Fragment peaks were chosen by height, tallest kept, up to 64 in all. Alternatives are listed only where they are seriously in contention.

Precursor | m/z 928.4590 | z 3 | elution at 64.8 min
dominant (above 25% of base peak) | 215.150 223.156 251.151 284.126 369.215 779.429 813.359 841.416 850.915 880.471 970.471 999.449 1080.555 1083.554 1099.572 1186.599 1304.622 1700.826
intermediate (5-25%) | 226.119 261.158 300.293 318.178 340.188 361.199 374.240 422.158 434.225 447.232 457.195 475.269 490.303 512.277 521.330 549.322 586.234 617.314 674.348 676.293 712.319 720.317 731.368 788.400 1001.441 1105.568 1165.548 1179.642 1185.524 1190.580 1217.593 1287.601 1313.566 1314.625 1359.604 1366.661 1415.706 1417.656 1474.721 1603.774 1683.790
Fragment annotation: 1083.554 -> b9 | 970.471 -> b8 | 1700.826 -> y15 | 1304.622 -> y11 | 841.416 -> b7 | 850.915 -> y15(2+) | 284.126 -> PEG internal | 223.156 -> a2 | 251.151 -> b2 | 340.188 -> EIP internal | 261.158 -> y2 | 361.199 -> b3-H2O | 549.322 -> b5 | 1217.593 -> y10 | 788.400 -> y6 | 1165.548 -> y20-H2O(2+) | 1683.790 -> y15-NH3 | 1366.661 -> b12 | 731.368 -> b13-H2O(2+) | 1314.625 -> y23-H2O(2+) | 422.158 -> YEE internal | 1603.774 -> y14 | 1287.601 -> y11-NH3 | 374.240 -> y3 | 1474.721 -> y13
Best candidate: HIQGIYEEIPEGLSNSVENHYLNK
Conf.: almost certain
Modifications: none; Molecular formula: C123H187N33O41; Calculated monoisotopic mass: 2782.3562 Da; Explained intensity: 48%; Bonds covered: 13 of 23; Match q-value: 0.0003; Organism: Plasmodium falciparum; Neutral mass: 2782.355 Da

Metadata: Taxon: Plasmodium falciparum 3D7. Experimental condition: strain: 3D7. Peptides were generated by digestion with trypsin. Precursors were fragmented using HCD; instrument: Q Exactive HF-X.